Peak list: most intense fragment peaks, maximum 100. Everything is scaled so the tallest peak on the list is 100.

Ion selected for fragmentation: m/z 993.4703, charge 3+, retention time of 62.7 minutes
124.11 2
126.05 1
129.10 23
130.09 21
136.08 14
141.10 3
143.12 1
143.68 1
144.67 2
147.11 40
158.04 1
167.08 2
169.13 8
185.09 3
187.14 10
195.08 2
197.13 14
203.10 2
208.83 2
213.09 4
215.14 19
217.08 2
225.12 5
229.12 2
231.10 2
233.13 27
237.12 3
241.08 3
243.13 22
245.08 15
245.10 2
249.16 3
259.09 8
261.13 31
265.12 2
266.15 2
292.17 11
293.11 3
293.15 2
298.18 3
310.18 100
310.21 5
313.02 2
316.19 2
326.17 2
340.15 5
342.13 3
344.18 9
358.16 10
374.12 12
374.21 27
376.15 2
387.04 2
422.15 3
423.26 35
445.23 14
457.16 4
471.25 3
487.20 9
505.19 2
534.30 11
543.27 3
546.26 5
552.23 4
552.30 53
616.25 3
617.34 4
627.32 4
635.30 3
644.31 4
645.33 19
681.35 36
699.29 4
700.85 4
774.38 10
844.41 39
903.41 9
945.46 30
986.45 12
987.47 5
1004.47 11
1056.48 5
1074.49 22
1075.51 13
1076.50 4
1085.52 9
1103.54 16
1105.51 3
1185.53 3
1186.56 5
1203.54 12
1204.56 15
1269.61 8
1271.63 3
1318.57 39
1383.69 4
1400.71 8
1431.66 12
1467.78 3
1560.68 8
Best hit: M(ox)ILGDVEETVTTIEIDEETYEEIYK
Posterior probability: 0.99
Elemental formula: C130H204N26O51S
Calculated monoisotopic mass: 2977.3889 Da
Observed mass: 2977.389 Da
Residues the ladder does not order: M1-I2, G4-D5, T12-I13
Peak labels: 310.18 y2, 552.30 y4, 147.11 y1, 1318.57 y10, 844.41 y6, 681.35 y5, 423.26 y3, 261.13 b2, 945.46 y7, 233.13 a2, 374.21 b3, 129.10 y1-H2O, 1074.49 y8, 243.13 int IE, 130.09 y1-NH3, 215.14 int TI, 645.33 b6, 1103.54 b10, 245.08 int DE, 1204.56 b11, 445.23 int TTIE, 197.13 b2-CH4SO, 136.08 Imm-Y, 1431.66 y11, 1203.54 y9, 374.12 int DEE, 986.45 b9-H2O, 534.30 y4-H2O, 292.17 y2-H2O, 1004.47 b9, 358.16 int VEE, 187.14 int TI-CO, 774.38 b7, 344.18 int TIE, 1085.52 b10-H2O, 903.41 b8, 487.20 int EIDE, 259.09 int EE, 1560.68 y12, 1400.71 b13-H2O, 310.21 b3-CH4SO, 1186.56 b11-H2O, 225.12 int IE-H2O, 987.47 prec-H2O+++, 1056.48 y8-H2O, 340.15 int VEE-H2O, 546.26 b5, 627.32 b6-H2O, 213.09 int ET-H2O, 471.25 int IEID, 422.15 int YEE, 298.18 int TTI-H2O, 1185.53 y9-H2O, 237.12 int TY-CO, 241.08 int EE-H2O, 293.11 int YE, 293.15 y2-NH3, 326.17 int TIE-H2O, 231.10 int ET, 229.12 int VE, 265.12 int TY, 316.19 int TTI, 217.08 int DE-CO

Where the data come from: The sample was sourced from Homo sapiens. The method of fragmentation was HCD.